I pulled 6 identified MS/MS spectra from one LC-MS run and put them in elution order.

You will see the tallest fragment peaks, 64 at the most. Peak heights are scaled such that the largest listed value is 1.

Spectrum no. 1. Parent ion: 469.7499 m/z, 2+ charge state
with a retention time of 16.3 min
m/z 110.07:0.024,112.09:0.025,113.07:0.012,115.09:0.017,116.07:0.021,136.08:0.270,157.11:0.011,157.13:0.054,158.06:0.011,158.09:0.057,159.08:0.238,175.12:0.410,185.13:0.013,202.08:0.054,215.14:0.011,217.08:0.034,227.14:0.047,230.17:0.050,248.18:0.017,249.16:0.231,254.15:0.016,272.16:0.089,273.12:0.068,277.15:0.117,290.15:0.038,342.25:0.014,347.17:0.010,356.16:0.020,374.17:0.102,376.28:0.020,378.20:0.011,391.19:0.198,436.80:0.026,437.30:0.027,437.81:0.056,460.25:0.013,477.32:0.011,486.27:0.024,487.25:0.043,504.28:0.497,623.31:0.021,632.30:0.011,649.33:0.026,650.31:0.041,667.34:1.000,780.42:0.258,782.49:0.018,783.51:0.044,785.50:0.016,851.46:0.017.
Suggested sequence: SAIYLTDR
Probability correct: 0.99
Assignments:
m/z 110.07:0.024 (unassigned),112.09:0.025 (immonium R-NH3),113.07:0.012 (unassigned),115.09:0.017 (unassigned),116.07:0.021 (unassigned),136.08:0.270 (immonium Y),157.11:0.011 (y1-H2O),157.13:0.054 (internal-AI-CO),158.06:0.011 (unassigned),158.09:0.057 (y1-NH3),159.08:0.238 (b2),175.12:0.410 (y1),185.13:0.013 (internal-AI),202.08:0.054 (unassigned),215.14:0.011 (internal-LT),217.08:0.034 (internal-TD),227.14:0.047 (unassigned),230.17:0.050 (unassigned),248.18:0.017 (unassigned),249.16:0.231 (internal-IY-CO),254.15:0.016 (b3-H2O),272.16:0.089 (b3),273.12:0.068 (y2-NH3),277.15:0.117 (internal-IY),290.15:0.038 (y2),342.25:0.014 (unassigned),347.17:0.010 (unassigned),356.16:0.020 (unassigned),374.17:0.102 (y3-NH3),376.28:0.020 (unassigned),378.20:0.011 (internal-YLT),391.19:0.198 (y3),436.80:0.026 (unassigned),437.30:0.027 (unassigned),437.81:0.056 (unassigned),460.25:0.013 (unassigned),477.32:0.011 (unassigned),486.27:0.024 (y4-H2O),487.25:0.043 (y4-NH3),504.28:0.497 (y4),623.31:0.021 (unassigned),632.30:0.011 (unassigned),649.33:0.026 (y5-H2O),650.31:0.041 (y5-NH3),667.34:1.000 (y5),780.42:0.258 (y6),782.49:0.018 (unassigned),783.51:0.044 (unassigned),785.50:0.016 (unassigned),851.46:0.017 (y7).

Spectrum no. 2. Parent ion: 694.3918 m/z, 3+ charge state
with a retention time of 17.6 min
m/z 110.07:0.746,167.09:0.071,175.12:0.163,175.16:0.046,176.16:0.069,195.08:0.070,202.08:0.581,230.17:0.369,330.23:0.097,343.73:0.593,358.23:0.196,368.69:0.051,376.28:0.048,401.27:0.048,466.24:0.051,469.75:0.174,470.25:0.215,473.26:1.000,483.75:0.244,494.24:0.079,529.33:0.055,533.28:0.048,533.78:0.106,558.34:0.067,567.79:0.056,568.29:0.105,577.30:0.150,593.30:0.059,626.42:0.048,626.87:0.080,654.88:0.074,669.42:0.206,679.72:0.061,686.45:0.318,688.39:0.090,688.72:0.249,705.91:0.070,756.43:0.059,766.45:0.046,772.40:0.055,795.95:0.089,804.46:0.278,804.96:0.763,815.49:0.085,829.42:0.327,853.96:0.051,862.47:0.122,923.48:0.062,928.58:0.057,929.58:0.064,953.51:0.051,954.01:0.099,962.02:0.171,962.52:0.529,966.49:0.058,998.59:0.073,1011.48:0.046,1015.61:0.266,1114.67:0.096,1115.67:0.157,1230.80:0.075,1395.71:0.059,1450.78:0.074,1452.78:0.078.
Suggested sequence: (tmt)-QDPTTGHVSLEPGK(tmt)R picked at isotope +1
Probability correct: 0.99
Assignments:
m/z 110.07:0.746 (immonium H),167.09:0.071 (unassigned),175.12:0.163 (y1),175.16:0.046 (unassigned),176.16:0.069 (unassigned),195.08:0.070 (unassigned),202.08:0.581 (unassigned),230.17:0.369 (cleaved tag),330.23:0.097 (a1),343.73:0.593 (y4++),358.23:0.196 (b1),368.69:0.051 (unassigned),376.28:0.048 (unassigned),401.27:0.048 (unassigned),466.24:0.051 (unassigned),469.75:0.174 (unassigned),470.25:0.215 (unassigned),473.26:1.000 (b2),483.75:0.244 (b7++),494.24:0.079 (internal-PTTGH),529.33:0.055 (unassigned),533.28:0.048 (b8++),533.78:0.106 (b8++ 13C),558.34:0.067 (unassigned),567.79:0.056 (b9-H2O++),568.29:0.105 (b9-H2O++ 13C),577.30:0.150 (unassigned),593.30:0.059 (internal-PTTGHV),626.42:0.048 (unassigned),626.87:0.080 (unassigned),654.88:0.074 (y10++),669.42:0.206 (y4-NH3),679.72:0.061 (unassigned),686.45:0.318 (y4),688.39:0.090 (unassigned),688.72:0.249 (unassigned),705.91:0.070 (unassigned),756.43:0.059 (unassigned),766.45:0.046 (unassigned),772.40:0.055 (b5),795.95:0.089 (unassigned),804.46:0.278 (y13++),804.96:0.763 (y13++ 13C),815.49:0.085 (y5),829.42:0.327 (b6),853.96:0.051 (unassigned),862.47:0.122 (unassigned),923.48:0.062 (unassigned),928.58:0.057 (y6),929.58:0.064 (y6 13C),953.51:0.051 (unassigned),954.01:0.099 (unassigned),962.02:0.171 (unassigned),962.52:0.529 (unassigned),966.49:0.058 (b7),998.59:0.073 (y7-NH3),1011.48:0.046 (unassigned),1015.61:0.266 (y7),1114.67:0.096 (y8),1115.67:0.157 (y8 13C),1230.80:0.075 (unassigned),1395.71:0.059 (unassigned),1450.78:0.074 (unassigned),1452.78:0.078 (unassigned).

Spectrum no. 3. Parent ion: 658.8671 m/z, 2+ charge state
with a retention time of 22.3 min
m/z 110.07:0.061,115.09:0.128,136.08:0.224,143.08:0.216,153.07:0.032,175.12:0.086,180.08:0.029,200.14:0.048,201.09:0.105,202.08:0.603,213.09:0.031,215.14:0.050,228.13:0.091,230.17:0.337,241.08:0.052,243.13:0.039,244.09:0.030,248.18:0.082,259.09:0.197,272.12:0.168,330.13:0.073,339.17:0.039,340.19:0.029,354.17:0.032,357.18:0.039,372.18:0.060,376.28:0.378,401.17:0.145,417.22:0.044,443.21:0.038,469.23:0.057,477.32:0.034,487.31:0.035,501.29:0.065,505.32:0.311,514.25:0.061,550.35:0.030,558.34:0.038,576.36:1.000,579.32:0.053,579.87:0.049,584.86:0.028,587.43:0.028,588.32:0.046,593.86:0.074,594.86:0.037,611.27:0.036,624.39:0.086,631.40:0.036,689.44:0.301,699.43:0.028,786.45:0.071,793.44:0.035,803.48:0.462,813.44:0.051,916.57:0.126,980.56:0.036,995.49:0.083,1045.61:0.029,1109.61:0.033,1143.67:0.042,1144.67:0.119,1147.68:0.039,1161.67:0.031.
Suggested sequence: AAEELNIAEK(tmt)
Probability correct: 0.99
Assignments:
m/z 110.07:0.061 (unassigned),115.09:0.128 (a2),136.08:0.224 (unassigned),143.08:0.216 (b2),153.07:0.032 (unassigned),175.12:0.086 (unassigned),180.08:0.029 (unassigned),200.14:0.048 (internal-LN-CO),201.09:0.105 (internal-AE),202.08:0.603 (unassigned),213.09:0.031 (unassigned),215.14:0.050 (internal-EL-CO),228.13:0.091 (internal-LN),230.17:0.337 (cleaved tag),241.08:0.052 (internal-EE-H2O),243.13:0.039 (internal-EL),244.09:0.030 (unassigned),248.18:0.082 (unassigned),259.09:0.197 (internal-EE),272.12:0.168 (b3),330.13:0.073 (internal-AEE),339.17:0.039 (internal-ELN-H2O),340.19:0.029 (unassigned),354.17:0.032 (internal-EEL-H2O),357.18:0.039 (internal-ELN),372.18:0.060 (internal-EEL),376.28:0.378 (y1),401.17:0.145 (b4),417.22:0.044 (unassigned),443.21:0.038 (internal-AEEL),469.23:0.057 (unassigned),477.32:0.034 (unassigned),487.31:0.035 (y2-H2O),501.29:0.065 (unassigned),505.32:0.311 (y2),514.25:0.061 (b5),550.35:0.030 (unassigned),558.34:0.038 (y3-H2O),576.36:1.000 (y3),579.32:0.053 (unassigned),579.87:0.049 (unassigned),584.86:0.028 (unassigned),587.43:0.028 (unassigned),588.32:0.046 (unassigned),593.86:0.074 (unassigned),594.86:0.037 (unassigned),611.27:0.036 (b6-NH3),624.39:0.086 (unassigned),631.40:0.036 (unassigned),689.44:0.301 (y4),699.43:0.028 (unassigned),786.45:0.071 (y5-NH3),793.44:0.035 (unassigned),803.48:0.462 (y5),813.44:0.051 (unassigned),916.57:0.126 (y6),980.56:0.036 (unassigned),995.49:0.083 (unassigned),1045.61:0.029 (y7),1109.61:0.033 (unassigned),1143.67:0.042 (unassigned),1144.67:0.119 (unassigned),1147.68:0.039 (unassigned),1161.67:0.031 (unassigned).

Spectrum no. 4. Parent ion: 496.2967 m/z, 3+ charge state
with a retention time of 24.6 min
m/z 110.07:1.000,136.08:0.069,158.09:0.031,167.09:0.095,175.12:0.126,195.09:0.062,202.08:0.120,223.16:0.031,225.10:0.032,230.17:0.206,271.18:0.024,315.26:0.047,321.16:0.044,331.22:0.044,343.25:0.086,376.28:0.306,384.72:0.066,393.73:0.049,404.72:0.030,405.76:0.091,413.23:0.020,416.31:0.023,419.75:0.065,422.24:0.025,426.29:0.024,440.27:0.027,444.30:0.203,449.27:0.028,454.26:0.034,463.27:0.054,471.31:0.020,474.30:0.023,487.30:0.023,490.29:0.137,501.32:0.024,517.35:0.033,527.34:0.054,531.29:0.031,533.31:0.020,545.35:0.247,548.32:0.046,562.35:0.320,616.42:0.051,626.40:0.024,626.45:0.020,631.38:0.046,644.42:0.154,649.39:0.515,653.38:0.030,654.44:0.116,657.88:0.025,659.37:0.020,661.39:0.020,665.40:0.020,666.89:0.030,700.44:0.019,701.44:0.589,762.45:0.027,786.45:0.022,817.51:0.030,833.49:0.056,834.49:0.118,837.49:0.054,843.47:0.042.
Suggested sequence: (tmt)-ITTVGHSWK(tmt)
Probability correct: 0.99
Assignments:
m/z 110.07:1.000 (immonium H),136.08:0.069 (unassigned),158.09:0.031 (unassigned),167.09:0.095 (internal-GH-CO),175.12:0.126 (unassigned),195.09:0.062 (internal-GH),202.08:0.120 (unassigned),223.16:0.031 (unassigned),225.10:0.032 (internal-HS),230.17:0.206 (cleaved tag),271.18:0.024 (unassigned),315.26:0.047 (a1),321.16:0.044 (unassigned),331.22:0.044 (unassigned),343.25:0.086 (b1),376.28:0.306 (y1),384.72:0.066 (y4-H2O++),393.73:0.049 (y4++),404.72:0.030 (unassigned),405.76:0.091 (unassigned),413.23:0.020 (y5-H2O++),416.31:0.023 (a2),419.75:0.065 (b6++),422.24:0.025 (y5++),426.29:0.024 (b2-H2O),440.27:0.027 (unassigned),444.30:0.203 (b2),449.27:0.028 (unassigned),454.26:0.034 (b7-H2O++),463.27:0.054 (b7++),471.31:0.020 (unassigned),474.30:0.023 (unassigned),487.30:0.023 (unassigned),490.29:0.137 (p-H2O+++),501.32:0.024 (unassigned),517.35:0.033 (a3),527.34:0.054 (b3-H2O),531.29:0.031 (unassigned),533.31:0.020 (unassigned),545.35:0.247 (b3),548.32:0.046 (unassigned),562.35:0.320 (y2),616.42:0.051 (a4),626.40:0.024 (b4-H2O),626.45:0.020 (unassigned),631.38:0.046 (y3-H2O),644.42:0.154 (b4),649.39:0.515 (y3),653.38:0.030 (unassigned),654.44:0.116 (unassigned),657.88:0.025 (unassigned),659.37:0.020 (unassigned),661.39:0.020 (unassigned),665.40:0.020 (unassigned),666.89:0.030 (unassigned),700.44:0.019 (unassigned),701.44:0.589 (b5),762.45:0.027 (unassigned),786.45:0.022 (y4),817.51:0.030 (unassigned),833.49:0.056 (unassigned),834.49:0.118 (unassigned),837.49:0.054 (unassigned),843.47:0.042 (y5).

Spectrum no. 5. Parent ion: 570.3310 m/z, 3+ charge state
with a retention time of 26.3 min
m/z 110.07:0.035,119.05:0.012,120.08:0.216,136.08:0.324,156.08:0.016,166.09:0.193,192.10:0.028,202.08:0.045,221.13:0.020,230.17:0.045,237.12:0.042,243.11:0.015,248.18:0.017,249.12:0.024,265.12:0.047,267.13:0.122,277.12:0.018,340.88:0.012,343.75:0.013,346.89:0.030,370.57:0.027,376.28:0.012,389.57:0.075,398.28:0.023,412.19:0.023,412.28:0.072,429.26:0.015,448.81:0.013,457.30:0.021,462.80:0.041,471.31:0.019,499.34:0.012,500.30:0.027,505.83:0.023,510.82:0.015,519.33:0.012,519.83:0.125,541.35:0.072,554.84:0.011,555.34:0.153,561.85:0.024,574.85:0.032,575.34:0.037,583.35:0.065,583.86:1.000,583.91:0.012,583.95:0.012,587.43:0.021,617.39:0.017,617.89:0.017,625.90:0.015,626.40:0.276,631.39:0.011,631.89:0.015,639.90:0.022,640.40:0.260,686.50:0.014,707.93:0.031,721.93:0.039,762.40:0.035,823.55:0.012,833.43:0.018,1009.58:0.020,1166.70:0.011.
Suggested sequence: (tmt)-K(tmt)VHTNAGIYTF
Probability correct: 0.99
Assignments:
m/z 110.07:0.035 (immonium H),119.05:0.012 (unassigned),120.08:0.216 (immonium F),136.08:0.324 (immonium Y),156.08:0.016 (unassigned),166.09:0.193 (y1),192.10:0.028 (unassigned),202.08:0.045 (unassigned),221.13:0.020 (unassigned),230.17:0.045 (cleaved tag),237.12:0.042 (internal-YT-CO),243.11:0.015 (internal-NAG),248.18:0.017 (unassigned),249.12:0.024 (y2-H2O),265.12:0.047 (internal-YT),267.13:0.122 (y2),277.12:0.018 (unassigned),340.88:0.012 (unassigned),343.75:0.013 (b2++),346.89:0.030 (unassigned),370.57:0.027 (unassigned),376.28:0.012 (unassigned),389.57:0.075 (unassigned),398.28:0.023 (unassigned),412.19:0.023 (y3-H2O),412.28:0.072 (b3++),429.26:0.015 (unassigned),448.81:0.013 (unassigned),457.30:0.021 (unassigned),462.80:0.041 (b4++),471.31:0.019 (unassigned),499.34:0.012 (unassigned),500.30:0.027 (unassigned),505.83:0.023 (unassigned),510.82:0.015 (b5-H2O++),519.33:0.012 (unassigned),519.83:0.125 (b5++),541.35:0.072 (unassigned),554.84:0.011 (unassigned),555.34:0.153 (b6++),561.85:0.024 (unassigned),574.85:0.032 (b7-H2O++),575.34:0.037 (b7-NH3++),583.35:0.065 (unassigned),583.86:1.000 (b7++),583.91:0.012 (unassigned),583.95:0.012 (unassigned),587.43:0.021 (b1),617.39:0.017 (unassigned),617.89:0.017 (unassigned),625.90:0.015 (unassigned),626.40:0.276 (unassigned),631.39:0.011 (b8-H2O++),631.89:0.015 (b8-NH3++),639.90:0.022 (unassigned),640.40:0.260 (b8++),686.50:0.014 (b2),707.93:0.031 (unassigned),721.93:0.039 (b9++),762.40:0.035 (unassigned),823.55:0.012 (b3),833.43:0.018 (unassigned),1009.58:0.020 (unassigned),1166.70:0.011 (b7).

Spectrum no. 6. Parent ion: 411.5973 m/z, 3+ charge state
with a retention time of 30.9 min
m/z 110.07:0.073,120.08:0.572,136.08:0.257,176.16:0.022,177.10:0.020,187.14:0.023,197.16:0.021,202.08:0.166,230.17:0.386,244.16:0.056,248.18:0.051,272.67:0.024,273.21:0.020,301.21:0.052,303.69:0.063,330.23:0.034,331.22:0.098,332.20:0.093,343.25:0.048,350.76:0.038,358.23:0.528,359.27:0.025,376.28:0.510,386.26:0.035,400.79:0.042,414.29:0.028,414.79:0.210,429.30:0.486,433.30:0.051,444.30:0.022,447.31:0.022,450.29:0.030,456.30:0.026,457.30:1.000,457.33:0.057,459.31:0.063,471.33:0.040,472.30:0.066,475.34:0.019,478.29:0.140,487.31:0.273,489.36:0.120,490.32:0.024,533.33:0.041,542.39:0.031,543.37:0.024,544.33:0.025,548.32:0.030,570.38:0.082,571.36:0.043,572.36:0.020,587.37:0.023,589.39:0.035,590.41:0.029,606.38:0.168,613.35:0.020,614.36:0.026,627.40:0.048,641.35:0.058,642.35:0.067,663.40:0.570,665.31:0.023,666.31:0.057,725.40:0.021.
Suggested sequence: (tmt)-AGVIGFT(-h2o)K(tmt)
Probability correct: 0.90
Assignments:
m/z 110.07:0.073 (unassigned),120.08:0.572 (immonium F),136.08:0.257 (unassigned),176.16:0.022 (unassigned),177.10:0.020 (unassigned),187.14:0.023 (unassigned),197.16:0.021 (unassigned),202.08:0.166 (unassigned),230.17:0.386 (cleaved tag),244.16:0.056 (unassigned),248.18:0.051 (unassigned),272.67:0.024 (unassigned),273.21:0.020 (a1),301.21:0.052 (b1),303.69:0.063 (y3++),330.23:0.034 (a2),331.22:0.098 (unassigned),332.20:0.093 (y4++),343.25:0.048 (unassigned),350.76:0.038 (unassigned),358.23:0.528 (b2),359.27:0.025 (unassigned),376.28:0.510 (y1),386.26:0.035 (unassigned),400.79:0.042 (unassigned),414.29:0.028 (unassigned),414.79:0.210 (unassigned),429.30:0.486 (a3),433.30:0.051 (unassigned),444.30:0.022 (unassigned),447.31:0.022 (unassigned),450.29:0.030 (unassigned),456.30:0.026 (unassigned),457.30:1.000 (b3),457.33:0.057 (unassigned),459.31:0.063 (y2),471.33:0.040 (unassigned),472.30:0.066 (unassigned),475.34:0.019 (unassigned),478.29:0.140 (unassigned),487.31:0.273 (unassigned),489.36:0.120 (unassigned),490.32:0.024 (unassigned),533.33:0.041 (unassigned),542.39:0.031 (a4),543.37:0.024 (unassigned),544.33:0.025 (unassigned),548.32:0.030 (unassigned),570.38:0.082 (b4),571.36:0.043 (unassigned),572.36:0.020 (unassigned),587.37:0.023 (unassigned),589.39:0.035 (unassigned),590.41:0.029 (unassigned),606.38:0.168 (y3),613.35:0.020 (unassigned),614.36:0.026 (unassigned),627.40:0.048 (b5),641.35:0.058 (unassigned),642.35:0.067 (unassigned),663.40:0.570 (y4),665.31:0.023 (unassigned),666.31:0.057 (unassigned),725.40:0.021 (unassigned).

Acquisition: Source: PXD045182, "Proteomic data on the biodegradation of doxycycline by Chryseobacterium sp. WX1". Taxon: Chryseobacterium sp. P567. Experimental condition: strain: WX1; material: cells; time: 24 h; medium: doxycycline degradation medium. Protease used: trypsin. Mass spectrometer Orbitrap Exploris 480, fragmentation HCD.